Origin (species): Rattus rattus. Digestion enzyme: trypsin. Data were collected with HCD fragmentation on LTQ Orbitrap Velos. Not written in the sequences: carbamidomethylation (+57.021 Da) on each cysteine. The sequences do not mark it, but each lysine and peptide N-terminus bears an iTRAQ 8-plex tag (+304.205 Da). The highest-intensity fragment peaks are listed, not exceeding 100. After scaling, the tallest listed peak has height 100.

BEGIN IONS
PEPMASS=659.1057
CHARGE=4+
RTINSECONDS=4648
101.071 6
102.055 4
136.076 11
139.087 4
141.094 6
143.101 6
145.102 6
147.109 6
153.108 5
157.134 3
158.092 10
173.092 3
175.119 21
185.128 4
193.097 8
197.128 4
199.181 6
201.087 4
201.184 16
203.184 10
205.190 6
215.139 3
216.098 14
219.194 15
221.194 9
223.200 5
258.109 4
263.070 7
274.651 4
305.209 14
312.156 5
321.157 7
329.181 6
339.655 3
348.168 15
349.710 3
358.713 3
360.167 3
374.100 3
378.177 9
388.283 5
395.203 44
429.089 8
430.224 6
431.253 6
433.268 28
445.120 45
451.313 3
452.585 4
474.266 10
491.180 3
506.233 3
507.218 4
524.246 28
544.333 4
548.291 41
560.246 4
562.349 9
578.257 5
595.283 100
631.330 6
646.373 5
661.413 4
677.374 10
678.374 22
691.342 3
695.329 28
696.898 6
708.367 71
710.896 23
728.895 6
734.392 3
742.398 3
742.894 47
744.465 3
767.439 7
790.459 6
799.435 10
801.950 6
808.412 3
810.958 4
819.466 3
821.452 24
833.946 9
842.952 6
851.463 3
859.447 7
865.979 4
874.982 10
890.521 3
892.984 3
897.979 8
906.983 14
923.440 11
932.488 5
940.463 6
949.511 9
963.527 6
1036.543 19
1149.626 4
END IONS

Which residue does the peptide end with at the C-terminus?
R, arginine.

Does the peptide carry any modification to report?
Yes. Reportable: oxidation on M3.

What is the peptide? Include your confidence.
QDM(+15.99)LDKEISQLIAEGYR
Estimated confidence: 99%
Close rivals: none

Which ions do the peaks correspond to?
175.119 (y(1)); 395.203 (y(3)); 524.246 (y(4)); 595.283 (y(5)); 708.367 (y(6)); 821.452 (y(7)); 949.511 (y(8)); 1036.543 (y(9)); 1149.626 (y(10)); 734.392 (y(16)+++); 433.268 (b(1)); 548.291 (b(2)); 695.329 (b(3)); 808.412 (b(4)); 923.440 (b(5)); 678.374 (b(6)++); 742.894 (b(7)++); 799.435 (b(8)++); 842.952 (b(9)++); 906.983 (b(10)++); 963.527 (b(11)++); 158.092 (y(1)-NH3); 321.157 (y(2)-NH3); 378.177 (y(3)-NH3); 506.233 (y(4)-H2O); 507.218 (y(4)-NH3); 578.257 (y(5)-NH3); 691.342 (y(6)-NH3); 932.488 (y(8)-NH3); 631.330 (y(11)-NH3++); 859.447 (b(5)-CH4SO); 833.946 (b(9)-H2O++); 897.979 (b(10)-H2O++); 157.134 (int IA-CO); 173.092 (int AE-CO); 185.128 (int IA); 201.087 (int AE); 216.098 (int SQ); 258.109 (int AEG); 263.070 (int DM(+15.99)); 329.181 (int ISQ); 491.180 (int DM(+15.99)LD); 544.333 (int KE-H2O); 562.349 (int KE); 661.413 (int LDK); 677.374 (int DKE); 790.459 (int LDKE); 101.071 (imm(Q)); 102.055 (imm(E)); 136.076 (imm(Y)); 305.209 (tag ion)

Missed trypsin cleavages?
The missed-cleavage count is 1, with no cut after K6.